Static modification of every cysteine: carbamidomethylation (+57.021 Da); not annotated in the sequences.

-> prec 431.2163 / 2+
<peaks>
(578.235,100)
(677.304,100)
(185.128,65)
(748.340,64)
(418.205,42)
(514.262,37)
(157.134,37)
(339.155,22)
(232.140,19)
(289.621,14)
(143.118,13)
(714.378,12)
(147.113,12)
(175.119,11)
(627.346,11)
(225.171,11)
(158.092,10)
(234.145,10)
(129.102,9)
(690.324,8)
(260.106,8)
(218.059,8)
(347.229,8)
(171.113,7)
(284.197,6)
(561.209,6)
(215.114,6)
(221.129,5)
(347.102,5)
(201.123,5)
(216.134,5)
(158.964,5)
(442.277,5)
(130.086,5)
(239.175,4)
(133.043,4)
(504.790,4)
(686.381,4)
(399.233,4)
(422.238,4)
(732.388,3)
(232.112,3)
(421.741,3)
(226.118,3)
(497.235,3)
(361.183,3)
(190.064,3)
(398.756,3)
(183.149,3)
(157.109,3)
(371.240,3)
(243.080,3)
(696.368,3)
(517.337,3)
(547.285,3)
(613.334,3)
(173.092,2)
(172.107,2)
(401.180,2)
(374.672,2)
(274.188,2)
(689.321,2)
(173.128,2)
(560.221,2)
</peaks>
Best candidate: IAVCGEGR
Confidence: high, 99%
Modifications: only the fixed ones
Error: +0.7 ppm
Share of listed intensity explained: 72%
Cleavages seen: 7 of 7
Species: Mytilus galloprovincialis
Measured neutral mass: 860.418 Da
Residues whose order the peaks leave open: none
Labelled peaks: 175.12 = y(1) +R, 232.14 = y(2) +G, 361.18 = y(3) +E, 418.21 = y(4) +G, 578.24 = y(5) +C, 289.62 = y(5)++, 677.30 = y(6) +V, 339.16 = y(6)++, 748.34 = y(7) +A, 374.67 = y(7)++, 185.13 = b(2) +IA, 284.20 = b(3) +V, 157.11 = y(1)-H2O, 158.09 = y(1)-NH3, 215.11 = y(2)-NH3, 401.18 = y(4)-NH3, 560.22 = y(5)-H2O, 561.21 = y(5)-NH3, 157.13 = a(2), 143.12 = int. AV-CO, 171.11 = int. AV, 190.06 = int. CG-CO, 218.06 = int. CG, 232.11 = int. VC-CO, 260.11 = int. VC, 347.10 = int. CGE, 133.04 = immonium C(cam)

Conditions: Species sampled: Mytilus galloprovincialis. Digestive gland homogenised in RIPA buffer; 100 µg protein digested by FASP with trypsin, STAGE-tip cleanup; nano RSLC separation, positive ESI on Orbitrap Velos Pro, data-dependent top-10 CID, label-free. Conditions of this sample: material: digestive gland. Proteins were subjected to digestion with trypsin. Acquired on LTQ Orbitrap Velos.